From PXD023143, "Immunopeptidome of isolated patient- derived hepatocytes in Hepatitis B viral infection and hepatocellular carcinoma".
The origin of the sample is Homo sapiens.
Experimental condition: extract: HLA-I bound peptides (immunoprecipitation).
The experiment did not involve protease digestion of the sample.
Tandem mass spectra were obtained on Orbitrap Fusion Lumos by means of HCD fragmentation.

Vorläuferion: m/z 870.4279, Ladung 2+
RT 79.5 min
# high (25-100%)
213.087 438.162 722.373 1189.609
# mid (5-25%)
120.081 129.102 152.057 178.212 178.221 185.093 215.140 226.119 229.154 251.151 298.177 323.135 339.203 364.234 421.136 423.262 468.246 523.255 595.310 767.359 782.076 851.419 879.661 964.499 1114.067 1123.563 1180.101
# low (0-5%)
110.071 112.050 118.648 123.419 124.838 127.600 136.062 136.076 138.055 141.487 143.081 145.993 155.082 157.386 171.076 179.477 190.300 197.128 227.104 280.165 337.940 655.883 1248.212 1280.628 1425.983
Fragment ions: 423.26: y3 +YLK, 722.37: y6 +PSD, 851.42: y7 +E, 964.50: y8 +L, 1189.61: y10 +PQ, 595.31: y10²⁺, 323.14: b3 +[Gln->pyro-Glu]-QNP, 438.16: b4 +D, 129.10: y1-H2O, 421.14: b4-NH3, 185.09: internal PS, 213.09: internal PD, 226.12: internal PQ, 227.10: internal EP, 339.20: internal IPQ, 468.25: internal PQLE, 136.08: immonium Y
Putative peptide: [Gln->pyro-Glu]-QNPDIPQLEPSDYLK
Match probability: 0.99
PTMs: cyclisation to pyroglutamate on the N-terminus
Calculated mass: 1738.8414 Da
Backbone bonds with an ion: 7 of 14
Neutral mass: 1738.841 Da
Residues whose order the peaks leave open: Q1-P3, P6-Q7, P10-D12, Y13-K15